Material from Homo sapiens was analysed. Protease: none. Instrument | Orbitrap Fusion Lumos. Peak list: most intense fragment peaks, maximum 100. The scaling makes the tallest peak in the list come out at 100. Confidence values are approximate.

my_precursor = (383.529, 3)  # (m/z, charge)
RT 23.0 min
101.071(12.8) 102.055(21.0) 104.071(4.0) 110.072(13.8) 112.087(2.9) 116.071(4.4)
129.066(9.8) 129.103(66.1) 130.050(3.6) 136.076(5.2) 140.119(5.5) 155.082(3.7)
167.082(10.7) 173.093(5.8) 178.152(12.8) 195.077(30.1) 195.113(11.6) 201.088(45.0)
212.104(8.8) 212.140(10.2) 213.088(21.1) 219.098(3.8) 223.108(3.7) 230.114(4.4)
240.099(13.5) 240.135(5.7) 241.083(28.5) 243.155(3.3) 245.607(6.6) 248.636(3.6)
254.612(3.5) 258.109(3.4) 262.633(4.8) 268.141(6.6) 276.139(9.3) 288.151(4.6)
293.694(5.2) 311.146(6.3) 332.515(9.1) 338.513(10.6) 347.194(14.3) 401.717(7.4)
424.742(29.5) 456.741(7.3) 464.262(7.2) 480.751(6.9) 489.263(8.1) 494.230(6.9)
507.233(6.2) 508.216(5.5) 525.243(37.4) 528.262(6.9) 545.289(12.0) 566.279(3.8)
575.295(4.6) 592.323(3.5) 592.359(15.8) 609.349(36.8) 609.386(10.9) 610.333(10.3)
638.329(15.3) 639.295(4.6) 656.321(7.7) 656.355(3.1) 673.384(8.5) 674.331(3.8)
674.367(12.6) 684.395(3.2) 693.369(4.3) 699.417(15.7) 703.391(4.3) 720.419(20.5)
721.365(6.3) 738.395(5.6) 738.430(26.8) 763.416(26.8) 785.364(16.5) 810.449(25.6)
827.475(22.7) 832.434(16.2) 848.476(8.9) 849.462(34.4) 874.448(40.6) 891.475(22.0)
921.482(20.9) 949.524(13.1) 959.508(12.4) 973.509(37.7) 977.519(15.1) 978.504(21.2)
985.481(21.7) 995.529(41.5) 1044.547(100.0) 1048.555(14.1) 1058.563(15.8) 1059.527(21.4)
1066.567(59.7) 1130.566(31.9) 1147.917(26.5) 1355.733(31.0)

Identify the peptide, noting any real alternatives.
1. QEQRIM(+15.99)KEA: high

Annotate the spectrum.
a1 (101.071), Imm-E (102.055), Imm-R-NH3 (112.087), y2-H2O (201.088), y2 (219.098), a2 (230.114), b2-H2O (240.099), b2-NH3 (241.083), b2 (258.109), b4-H2O^2 (262.633), y3 (347.194), b7-H2O^2 (456.741), y4 (494.230), b4-NH3 (525.243), internal QRIM(+15.99) (545.289), b5-NH3 (638.329), y6-CH4SO (699.417), b6-CH4SO (738.395), y6 (763.416), b6-NH3 (785.364), y7-CH4SO (827.475), y7-NH3 (874.448), y7 (891.475), b8-CH4SO (995.529), b8 (1059.527)

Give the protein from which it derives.
DDB1- and CUL4-associated factor 13 (DCAF13, Q9NV06), residues 405 to 413.

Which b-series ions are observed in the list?
b2 and b8.

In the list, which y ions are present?
y2, y3, y4, y6 and y7.